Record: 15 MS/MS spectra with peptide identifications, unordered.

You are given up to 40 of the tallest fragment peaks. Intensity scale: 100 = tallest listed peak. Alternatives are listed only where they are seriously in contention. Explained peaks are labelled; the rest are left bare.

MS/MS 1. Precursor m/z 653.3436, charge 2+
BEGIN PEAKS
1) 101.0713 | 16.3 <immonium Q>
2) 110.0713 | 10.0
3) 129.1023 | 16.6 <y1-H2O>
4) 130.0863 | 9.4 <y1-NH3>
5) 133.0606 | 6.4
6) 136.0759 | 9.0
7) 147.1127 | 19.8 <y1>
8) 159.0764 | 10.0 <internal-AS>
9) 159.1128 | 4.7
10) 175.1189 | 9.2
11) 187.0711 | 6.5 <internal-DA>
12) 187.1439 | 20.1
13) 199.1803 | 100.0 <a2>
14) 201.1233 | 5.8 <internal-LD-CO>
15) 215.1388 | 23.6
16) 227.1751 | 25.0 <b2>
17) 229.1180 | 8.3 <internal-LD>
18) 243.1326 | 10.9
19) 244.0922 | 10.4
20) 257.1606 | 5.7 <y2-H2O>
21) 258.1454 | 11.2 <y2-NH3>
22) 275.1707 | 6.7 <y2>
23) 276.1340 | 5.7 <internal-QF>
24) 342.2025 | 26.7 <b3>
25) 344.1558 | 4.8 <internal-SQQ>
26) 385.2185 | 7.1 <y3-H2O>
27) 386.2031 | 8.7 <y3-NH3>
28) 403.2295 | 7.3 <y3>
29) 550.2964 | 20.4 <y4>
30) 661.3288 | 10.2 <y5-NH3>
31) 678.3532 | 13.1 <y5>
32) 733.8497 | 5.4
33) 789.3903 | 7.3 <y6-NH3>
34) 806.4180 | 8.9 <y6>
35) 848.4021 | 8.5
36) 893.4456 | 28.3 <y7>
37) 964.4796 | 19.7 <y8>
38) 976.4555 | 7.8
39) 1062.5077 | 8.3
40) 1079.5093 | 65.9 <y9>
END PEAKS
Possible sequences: {"LLDASQQFQQK": "confident"}
Chemical formula: C57H92N16O19
Monoisotopic mass: 1304.6725 Da
Measured neutral mass: 1304.673 Da

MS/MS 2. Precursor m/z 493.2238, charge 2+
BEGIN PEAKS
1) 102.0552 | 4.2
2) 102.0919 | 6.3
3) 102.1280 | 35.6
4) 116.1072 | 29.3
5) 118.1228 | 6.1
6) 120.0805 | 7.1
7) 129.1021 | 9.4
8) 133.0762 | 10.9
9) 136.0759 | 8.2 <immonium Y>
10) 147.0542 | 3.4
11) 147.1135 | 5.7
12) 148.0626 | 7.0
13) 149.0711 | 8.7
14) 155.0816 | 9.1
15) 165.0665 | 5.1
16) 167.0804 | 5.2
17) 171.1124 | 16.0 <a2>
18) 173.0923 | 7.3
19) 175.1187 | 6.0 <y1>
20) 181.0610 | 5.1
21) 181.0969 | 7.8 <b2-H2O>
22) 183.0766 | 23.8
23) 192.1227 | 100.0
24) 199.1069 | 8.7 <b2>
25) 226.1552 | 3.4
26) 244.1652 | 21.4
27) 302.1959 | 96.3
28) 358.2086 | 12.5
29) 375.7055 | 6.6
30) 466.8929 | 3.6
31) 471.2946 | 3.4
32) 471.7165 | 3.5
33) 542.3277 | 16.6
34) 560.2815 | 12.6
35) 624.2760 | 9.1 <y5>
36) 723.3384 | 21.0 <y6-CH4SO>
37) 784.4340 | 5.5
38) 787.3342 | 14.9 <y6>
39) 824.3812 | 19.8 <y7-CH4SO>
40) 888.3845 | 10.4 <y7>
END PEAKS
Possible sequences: {"PTYSTNM[Oxidation]R": "fairly confident"}
Chemical formula: C40H64N12O15S
Monoisotopic mass: 984.4335 Da
Measured neutral mass: 984.433 Da

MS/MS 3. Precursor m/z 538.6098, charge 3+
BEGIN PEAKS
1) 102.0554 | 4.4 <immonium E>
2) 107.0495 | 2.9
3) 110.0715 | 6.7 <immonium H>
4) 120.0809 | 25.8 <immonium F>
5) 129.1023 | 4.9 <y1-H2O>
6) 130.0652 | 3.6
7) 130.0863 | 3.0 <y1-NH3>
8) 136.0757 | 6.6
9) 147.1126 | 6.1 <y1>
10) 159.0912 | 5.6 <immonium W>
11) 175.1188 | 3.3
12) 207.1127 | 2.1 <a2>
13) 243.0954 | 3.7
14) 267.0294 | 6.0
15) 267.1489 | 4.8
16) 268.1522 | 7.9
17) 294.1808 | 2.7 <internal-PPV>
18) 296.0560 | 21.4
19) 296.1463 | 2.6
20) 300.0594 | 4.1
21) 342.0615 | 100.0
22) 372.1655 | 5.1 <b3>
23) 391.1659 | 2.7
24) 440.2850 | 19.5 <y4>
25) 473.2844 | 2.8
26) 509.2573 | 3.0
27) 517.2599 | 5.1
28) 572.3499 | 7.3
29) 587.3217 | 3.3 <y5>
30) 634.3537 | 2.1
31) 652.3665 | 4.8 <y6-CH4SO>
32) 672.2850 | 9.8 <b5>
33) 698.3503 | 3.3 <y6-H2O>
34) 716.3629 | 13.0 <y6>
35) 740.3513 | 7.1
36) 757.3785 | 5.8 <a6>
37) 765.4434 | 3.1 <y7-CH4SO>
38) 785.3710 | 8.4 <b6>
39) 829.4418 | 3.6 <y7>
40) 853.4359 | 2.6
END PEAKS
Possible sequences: {"SFHWNLLEM[Oxidation]PPVK": "confident"}
Chemical formula: C76H112N18O19S
Monoisotopic mass: 1612.8072 Da
Measured neutral mass: 1612.808 Da

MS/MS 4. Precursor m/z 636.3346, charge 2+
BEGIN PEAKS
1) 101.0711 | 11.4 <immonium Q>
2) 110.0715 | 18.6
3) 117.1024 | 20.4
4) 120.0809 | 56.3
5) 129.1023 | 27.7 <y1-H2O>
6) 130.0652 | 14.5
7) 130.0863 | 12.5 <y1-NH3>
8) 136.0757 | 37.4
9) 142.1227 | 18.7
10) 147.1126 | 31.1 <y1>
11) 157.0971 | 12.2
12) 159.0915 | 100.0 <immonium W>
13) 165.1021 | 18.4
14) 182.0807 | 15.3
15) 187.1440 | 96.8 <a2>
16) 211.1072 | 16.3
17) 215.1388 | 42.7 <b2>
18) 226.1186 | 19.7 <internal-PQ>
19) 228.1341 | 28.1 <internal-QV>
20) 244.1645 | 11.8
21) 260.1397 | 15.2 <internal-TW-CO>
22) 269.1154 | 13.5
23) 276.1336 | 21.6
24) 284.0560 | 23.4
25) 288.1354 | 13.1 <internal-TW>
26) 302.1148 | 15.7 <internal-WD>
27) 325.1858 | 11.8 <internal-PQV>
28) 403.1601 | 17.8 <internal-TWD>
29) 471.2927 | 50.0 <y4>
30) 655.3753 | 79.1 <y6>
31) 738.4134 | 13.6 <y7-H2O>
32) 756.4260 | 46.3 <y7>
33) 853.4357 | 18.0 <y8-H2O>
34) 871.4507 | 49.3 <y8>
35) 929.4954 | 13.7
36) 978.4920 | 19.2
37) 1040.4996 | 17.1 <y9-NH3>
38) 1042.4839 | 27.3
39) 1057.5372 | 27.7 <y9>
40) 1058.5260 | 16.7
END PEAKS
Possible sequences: {"LTWDTPSPQVK": "confident"}
Chemical formula: C58H90N14O18
Monoisotopic mass: 1270.6558 Da
Measured neutral mass: 1270.655 Da

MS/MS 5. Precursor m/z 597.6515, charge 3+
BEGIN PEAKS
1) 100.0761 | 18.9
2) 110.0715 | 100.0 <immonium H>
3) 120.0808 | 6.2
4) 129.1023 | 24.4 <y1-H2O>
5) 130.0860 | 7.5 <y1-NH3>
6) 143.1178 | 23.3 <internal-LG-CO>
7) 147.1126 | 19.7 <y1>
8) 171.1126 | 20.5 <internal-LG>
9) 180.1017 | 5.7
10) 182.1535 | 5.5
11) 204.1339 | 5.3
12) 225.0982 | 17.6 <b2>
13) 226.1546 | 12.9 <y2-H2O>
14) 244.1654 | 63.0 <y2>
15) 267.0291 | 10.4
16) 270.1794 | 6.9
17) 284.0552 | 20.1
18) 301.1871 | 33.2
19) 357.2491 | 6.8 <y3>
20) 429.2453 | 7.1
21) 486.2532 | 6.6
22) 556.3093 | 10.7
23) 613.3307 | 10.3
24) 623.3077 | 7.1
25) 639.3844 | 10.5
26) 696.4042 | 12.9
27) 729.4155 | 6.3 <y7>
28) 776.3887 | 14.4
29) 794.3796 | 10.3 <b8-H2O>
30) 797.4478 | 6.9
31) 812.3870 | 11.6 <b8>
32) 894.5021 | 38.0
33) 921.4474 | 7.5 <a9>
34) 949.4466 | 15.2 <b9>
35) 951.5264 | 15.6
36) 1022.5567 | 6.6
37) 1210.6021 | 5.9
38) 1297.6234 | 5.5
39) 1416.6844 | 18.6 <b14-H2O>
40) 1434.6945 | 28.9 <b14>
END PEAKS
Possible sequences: {"HSTVQSTAHLGSLDIPK": "fairly confident"}
Chemical formula: C77H127N23O26
Monoisotopic mass: 1789.9323 Da
Measured neutral mass: 1789.933 Da

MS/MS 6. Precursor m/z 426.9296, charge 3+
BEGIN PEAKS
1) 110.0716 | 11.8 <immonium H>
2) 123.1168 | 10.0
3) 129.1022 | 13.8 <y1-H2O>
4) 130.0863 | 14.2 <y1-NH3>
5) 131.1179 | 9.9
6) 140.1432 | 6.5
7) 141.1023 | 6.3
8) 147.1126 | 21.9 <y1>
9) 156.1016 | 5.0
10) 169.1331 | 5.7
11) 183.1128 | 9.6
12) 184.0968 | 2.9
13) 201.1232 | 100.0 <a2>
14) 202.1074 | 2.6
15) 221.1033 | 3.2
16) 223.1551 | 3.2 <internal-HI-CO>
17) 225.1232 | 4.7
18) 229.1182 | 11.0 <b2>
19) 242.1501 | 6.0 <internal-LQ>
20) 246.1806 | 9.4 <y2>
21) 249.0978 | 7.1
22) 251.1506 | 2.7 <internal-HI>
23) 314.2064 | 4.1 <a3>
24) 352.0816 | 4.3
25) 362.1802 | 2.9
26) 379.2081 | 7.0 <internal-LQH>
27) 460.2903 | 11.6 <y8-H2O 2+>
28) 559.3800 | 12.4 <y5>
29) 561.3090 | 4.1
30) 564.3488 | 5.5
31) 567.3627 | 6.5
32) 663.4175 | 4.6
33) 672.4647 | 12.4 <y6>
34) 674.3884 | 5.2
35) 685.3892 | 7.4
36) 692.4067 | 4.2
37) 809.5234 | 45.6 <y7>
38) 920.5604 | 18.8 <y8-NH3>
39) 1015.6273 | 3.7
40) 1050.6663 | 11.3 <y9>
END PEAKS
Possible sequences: {"DLLQHISLLVK": "confident"}
Chemical formula: C59H103N15O16
Monoisotopic mass: 1277.7707 Da
Measured neutral mass: 1277.767 Da

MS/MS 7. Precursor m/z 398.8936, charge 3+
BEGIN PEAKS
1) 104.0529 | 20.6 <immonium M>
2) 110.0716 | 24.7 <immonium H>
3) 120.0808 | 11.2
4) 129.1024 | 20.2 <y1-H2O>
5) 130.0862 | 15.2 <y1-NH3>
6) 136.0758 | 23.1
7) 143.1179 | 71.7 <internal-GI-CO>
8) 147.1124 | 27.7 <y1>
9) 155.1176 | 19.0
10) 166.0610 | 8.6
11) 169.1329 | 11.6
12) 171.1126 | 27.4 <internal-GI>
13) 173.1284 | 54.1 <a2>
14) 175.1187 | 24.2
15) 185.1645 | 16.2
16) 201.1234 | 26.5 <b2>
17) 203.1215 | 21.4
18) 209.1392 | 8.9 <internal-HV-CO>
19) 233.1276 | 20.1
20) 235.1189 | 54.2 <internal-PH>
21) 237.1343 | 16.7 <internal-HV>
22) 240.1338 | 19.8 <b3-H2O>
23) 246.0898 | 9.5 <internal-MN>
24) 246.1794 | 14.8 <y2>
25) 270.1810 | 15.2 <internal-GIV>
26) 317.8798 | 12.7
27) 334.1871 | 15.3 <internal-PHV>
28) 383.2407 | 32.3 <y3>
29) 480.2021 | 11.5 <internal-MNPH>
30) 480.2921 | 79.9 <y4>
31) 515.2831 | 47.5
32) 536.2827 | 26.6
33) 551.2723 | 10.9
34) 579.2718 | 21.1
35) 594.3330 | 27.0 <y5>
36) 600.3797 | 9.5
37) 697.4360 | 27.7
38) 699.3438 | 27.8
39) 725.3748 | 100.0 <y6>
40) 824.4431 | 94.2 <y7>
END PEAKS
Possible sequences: {"LSGIVMNPHVK": "confident"}
Chemical formula: C53H91N15O14S
Monoisotopic mass: 1193.6591 Da
Measured neutral mass: 1193.659 Da

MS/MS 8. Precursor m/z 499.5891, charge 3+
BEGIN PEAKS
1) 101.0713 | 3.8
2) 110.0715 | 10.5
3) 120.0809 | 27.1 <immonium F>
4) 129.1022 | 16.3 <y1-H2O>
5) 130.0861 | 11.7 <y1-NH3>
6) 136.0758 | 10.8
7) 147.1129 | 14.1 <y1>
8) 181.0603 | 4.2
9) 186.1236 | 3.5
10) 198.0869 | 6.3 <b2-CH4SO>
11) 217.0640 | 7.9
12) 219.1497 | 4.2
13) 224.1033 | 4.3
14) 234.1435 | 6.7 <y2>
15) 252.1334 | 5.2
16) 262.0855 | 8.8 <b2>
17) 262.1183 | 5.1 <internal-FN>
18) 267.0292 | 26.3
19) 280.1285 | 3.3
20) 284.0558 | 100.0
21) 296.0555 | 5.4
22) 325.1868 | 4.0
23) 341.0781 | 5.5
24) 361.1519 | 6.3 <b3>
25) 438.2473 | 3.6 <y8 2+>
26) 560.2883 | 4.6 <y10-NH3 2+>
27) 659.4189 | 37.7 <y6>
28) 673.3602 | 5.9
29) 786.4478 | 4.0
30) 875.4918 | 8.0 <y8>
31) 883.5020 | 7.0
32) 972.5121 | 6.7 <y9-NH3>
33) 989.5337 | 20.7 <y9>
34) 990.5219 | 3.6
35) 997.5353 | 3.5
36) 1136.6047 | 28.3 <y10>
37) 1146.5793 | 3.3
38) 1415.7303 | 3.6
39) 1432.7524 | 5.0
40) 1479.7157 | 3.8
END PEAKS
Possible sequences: {"M[Oxidation]NVFNTDVRGLSK": "confident"}
Chemical formula: C63H105N19O21S
Monoisotopic mass: 1495.7453 Da
Measured neutral mass: 1495.745 Da

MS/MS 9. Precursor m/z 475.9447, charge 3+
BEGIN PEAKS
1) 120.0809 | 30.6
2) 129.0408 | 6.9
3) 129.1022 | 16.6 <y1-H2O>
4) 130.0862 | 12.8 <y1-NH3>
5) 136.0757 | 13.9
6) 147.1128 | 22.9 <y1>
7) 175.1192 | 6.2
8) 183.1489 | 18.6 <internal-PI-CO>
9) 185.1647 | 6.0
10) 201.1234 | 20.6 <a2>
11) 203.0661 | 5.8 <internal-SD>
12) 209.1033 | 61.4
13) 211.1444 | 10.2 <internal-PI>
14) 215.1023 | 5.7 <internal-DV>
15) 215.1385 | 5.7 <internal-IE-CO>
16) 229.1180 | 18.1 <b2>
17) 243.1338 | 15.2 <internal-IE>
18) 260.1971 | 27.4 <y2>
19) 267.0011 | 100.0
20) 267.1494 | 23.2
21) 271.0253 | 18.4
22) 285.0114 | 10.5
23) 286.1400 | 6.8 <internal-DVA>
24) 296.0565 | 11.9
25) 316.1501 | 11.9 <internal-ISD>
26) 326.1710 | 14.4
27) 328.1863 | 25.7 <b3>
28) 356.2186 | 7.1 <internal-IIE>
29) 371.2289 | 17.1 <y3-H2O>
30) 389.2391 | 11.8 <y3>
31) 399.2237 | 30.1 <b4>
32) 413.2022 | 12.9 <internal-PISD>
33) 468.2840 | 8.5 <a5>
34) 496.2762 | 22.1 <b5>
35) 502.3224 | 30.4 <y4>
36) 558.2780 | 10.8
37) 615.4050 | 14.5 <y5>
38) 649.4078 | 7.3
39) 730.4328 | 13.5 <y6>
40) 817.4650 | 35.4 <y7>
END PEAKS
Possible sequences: {"LDVAPISDIIEIK": "confident"}
Chemical formula: C65H112N14O21
Monoisotopic mass: 1424.8126 Da
Measured neutral mass: 1424.812 Da

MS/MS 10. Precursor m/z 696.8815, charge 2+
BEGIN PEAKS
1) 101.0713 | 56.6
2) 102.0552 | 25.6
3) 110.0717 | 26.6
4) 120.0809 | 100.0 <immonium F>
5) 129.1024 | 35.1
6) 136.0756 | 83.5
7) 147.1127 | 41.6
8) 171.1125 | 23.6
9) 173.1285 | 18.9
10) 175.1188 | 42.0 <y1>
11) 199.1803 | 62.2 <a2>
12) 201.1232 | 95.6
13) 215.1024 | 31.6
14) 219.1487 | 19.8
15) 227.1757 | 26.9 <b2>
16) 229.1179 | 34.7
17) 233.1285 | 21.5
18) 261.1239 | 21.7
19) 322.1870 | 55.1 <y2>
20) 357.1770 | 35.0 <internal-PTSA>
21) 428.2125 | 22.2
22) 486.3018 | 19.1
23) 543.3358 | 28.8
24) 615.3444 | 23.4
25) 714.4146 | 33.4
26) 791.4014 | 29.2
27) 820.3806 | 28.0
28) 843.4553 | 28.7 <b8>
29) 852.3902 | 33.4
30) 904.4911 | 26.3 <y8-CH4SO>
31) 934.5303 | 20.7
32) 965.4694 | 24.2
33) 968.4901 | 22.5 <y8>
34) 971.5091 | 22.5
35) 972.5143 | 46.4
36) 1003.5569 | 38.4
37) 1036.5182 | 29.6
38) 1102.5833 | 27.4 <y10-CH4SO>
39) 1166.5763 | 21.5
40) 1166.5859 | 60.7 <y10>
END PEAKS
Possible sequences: {"ILPTSAM[Oxidation]ILDFR": "fairly confident"}
Chemical formula: C63H105N15O18S
Monoisotopic mass: 1391.7483 Da
Measured neutral mass: 1391.748 Da

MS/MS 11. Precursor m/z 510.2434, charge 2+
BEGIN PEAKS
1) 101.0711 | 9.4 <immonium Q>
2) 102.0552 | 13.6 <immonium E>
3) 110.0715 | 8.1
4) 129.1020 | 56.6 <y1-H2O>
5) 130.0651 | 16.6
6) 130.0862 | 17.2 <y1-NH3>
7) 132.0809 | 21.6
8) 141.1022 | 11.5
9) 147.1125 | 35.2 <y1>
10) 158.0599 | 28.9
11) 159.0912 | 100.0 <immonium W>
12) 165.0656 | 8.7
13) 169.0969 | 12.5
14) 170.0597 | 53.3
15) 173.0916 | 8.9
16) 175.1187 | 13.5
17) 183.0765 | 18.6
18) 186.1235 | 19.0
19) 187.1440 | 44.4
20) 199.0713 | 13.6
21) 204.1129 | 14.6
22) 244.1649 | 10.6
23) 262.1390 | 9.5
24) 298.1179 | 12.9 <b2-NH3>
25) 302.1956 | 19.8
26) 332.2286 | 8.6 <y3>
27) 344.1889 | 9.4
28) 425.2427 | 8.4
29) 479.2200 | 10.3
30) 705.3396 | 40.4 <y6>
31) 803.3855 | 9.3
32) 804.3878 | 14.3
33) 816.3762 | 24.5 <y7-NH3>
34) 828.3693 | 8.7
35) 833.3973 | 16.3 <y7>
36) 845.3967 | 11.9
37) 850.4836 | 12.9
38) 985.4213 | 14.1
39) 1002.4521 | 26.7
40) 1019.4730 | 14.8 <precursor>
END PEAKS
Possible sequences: {"WQDEEGKK": "confident"}
Chemical formula: C44H66N12O16
Monoisotopic mass: 1018.4720 Da
Measured neutral mass: 1018.472 Da

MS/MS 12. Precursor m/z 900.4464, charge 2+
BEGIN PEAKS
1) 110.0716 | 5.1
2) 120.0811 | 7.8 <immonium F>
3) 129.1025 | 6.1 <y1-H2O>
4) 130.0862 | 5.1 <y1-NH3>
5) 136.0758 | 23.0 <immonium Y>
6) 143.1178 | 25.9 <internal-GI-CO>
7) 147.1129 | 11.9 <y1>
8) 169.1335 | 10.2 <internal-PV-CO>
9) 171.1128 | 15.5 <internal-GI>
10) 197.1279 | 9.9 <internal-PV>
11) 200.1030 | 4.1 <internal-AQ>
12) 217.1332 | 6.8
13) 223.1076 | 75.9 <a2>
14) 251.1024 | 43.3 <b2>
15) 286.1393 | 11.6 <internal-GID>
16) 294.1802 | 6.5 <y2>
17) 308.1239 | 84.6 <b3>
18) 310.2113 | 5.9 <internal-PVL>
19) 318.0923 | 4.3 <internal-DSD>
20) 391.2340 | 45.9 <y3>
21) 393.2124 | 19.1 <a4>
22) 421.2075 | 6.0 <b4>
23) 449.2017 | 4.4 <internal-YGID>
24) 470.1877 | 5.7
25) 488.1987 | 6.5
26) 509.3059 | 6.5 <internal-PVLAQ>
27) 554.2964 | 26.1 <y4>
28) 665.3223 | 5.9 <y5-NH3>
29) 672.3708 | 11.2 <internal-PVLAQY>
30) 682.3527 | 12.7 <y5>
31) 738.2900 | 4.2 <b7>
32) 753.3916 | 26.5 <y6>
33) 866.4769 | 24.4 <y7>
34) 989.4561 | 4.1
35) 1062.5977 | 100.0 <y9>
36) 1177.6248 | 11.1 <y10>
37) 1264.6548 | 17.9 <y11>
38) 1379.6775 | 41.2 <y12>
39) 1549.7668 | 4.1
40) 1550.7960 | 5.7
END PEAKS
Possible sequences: {"SYGIDSDPVLAQYPFK": "confident"}
Chemical formula: C84H122N18O26
Monoisotopic mass: 1798.8778 Da
Measured neutral mass: 1798.878 Da

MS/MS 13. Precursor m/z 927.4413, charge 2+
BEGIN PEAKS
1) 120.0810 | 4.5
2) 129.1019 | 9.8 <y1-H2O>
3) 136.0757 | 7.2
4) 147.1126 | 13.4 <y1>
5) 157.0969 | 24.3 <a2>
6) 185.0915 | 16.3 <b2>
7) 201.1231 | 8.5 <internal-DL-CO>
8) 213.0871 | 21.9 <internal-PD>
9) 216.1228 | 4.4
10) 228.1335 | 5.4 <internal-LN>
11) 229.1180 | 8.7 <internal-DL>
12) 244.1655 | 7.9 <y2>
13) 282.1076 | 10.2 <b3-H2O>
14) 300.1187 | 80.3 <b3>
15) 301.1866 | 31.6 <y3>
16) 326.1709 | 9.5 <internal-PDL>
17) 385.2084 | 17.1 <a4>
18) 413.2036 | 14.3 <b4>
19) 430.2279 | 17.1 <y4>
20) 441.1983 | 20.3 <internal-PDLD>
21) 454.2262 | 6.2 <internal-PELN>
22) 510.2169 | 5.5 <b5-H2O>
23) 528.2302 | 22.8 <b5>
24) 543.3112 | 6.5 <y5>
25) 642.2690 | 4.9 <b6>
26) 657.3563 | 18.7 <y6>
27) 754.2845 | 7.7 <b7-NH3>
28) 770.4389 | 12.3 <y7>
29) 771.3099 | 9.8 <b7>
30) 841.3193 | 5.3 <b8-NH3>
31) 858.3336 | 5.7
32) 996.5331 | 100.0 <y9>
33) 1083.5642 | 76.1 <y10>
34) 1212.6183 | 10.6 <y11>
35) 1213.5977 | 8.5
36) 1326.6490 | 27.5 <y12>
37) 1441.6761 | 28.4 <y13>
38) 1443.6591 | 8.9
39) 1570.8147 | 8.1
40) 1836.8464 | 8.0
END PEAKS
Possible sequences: {"SPDLDNESPELNIEGPK": "confident"}
Chemical formula: C78H124N20O32
Monoisotopic mass: 1852.8691 Da
Measured neutral mass: 1852.868 Da

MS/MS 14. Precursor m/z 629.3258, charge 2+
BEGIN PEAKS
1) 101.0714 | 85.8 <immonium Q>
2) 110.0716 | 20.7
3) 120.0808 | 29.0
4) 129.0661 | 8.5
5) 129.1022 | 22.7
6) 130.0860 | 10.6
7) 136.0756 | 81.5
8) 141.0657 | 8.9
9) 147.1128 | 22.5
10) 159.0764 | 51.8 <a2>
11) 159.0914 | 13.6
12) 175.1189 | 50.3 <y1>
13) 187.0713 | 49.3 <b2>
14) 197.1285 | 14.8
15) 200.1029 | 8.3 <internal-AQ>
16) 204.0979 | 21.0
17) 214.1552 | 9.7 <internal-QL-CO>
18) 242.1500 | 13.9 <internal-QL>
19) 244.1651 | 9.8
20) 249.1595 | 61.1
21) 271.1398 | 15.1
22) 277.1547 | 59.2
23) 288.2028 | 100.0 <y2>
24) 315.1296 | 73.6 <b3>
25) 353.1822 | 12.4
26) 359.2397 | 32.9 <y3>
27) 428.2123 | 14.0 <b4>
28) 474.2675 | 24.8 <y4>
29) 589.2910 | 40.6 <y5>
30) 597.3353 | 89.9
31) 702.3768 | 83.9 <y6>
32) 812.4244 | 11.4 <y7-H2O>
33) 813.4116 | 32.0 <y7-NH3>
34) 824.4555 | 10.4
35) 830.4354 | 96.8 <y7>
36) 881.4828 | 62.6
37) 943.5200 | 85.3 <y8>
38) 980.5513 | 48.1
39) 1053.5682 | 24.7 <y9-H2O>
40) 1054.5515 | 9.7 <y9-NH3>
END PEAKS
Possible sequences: {"DAQLQLDDALR": "confident"}
Chemical formula: C52H88N16O20
Monoisotopic mass: 1256.6361 Da
Measured neutral mass: 1256.637 Da

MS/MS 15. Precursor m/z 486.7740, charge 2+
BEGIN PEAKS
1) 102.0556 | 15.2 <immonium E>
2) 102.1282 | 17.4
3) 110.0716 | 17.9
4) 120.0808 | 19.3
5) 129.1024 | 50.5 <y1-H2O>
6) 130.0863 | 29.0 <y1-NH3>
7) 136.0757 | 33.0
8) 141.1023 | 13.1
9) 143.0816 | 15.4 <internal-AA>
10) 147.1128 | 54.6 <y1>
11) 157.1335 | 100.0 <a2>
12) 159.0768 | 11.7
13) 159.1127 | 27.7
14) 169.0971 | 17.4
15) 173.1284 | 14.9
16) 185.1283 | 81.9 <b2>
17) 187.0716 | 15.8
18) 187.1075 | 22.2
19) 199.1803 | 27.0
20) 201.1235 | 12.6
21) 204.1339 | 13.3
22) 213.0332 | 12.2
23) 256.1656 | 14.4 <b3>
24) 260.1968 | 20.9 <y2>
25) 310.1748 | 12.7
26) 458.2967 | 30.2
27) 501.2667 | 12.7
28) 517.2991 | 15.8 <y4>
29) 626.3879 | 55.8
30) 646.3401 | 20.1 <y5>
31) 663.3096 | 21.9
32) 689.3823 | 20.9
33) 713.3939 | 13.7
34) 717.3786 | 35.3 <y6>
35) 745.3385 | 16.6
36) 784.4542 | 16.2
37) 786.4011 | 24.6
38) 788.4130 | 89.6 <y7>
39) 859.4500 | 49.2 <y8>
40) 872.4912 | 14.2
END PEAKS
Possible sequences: {"LAAAEEQLK": "confident"}
Chemical formula: C42H73N11O15
Monoisotopic mass: 971.5288 Da
Measured neutral mass: 971.533 Da

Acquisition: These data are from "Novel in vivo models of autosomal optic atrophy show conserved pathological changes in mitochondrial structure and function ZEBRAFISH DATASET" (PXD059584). Organism of origin: Danio rerio. For digestion, trypsin was used. Data acquired on Q Exactive. Processing: isotope clusters collapsed and converted to charge 1; other peaks left as measured.